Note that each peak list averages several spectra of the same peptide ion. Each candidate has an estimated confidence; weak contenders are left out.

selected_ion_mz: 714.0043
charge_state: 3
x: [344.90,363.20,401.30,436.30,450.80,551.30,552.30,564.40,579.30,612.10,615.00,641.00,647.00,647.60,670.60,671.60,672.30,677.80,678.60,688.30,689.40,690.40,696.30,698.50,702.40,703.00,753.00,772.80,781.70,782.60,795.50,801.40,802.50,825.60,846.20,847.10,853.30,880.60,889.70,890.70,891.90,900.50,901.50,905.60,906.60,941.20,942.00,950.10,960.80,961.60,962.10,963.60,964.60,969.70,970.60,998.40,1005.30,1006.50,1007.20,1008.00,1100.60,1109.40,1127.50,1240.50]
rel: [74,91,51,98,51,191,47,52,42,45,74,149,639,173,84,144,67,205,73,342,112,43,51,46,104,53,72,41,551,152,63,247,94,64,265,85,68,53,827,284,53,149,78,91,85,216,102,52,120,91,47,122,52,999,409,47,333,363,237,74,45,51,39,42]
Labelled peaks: 615.00 [y(10)(2+)], 671.60 [y(11)(2+)], 753.00 [y(12)(2+)], 781.70 [y(13)(2+)], 846.20 [y(14)(2+)], 889.70 [y(15)(2+)], 969.70 [y(16)(2+)], 647.00 [y(16)(3+)], 1005.30 [y(17)(2+)], 670.60 [y(17)(3+)], 363.20 [b(3)], 579.30 [b(5)]
Best candidate: MAC(cam)SEGYLSIVIHDTC(cam)RK
Certainty: secure, 99%
Formula: C89H146N26O29S3 | Calculated monoisotopic mass: 2138.9911 Da | Bond coverage: 8 of 17 | Protein match: Albumin (ALB, P19121) | Taxon: Gallus gallus

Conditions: Derived from Gallus gallus. Ion dissociation was performed by CID. Expect fragment mass errors of up to 0.5 m/z.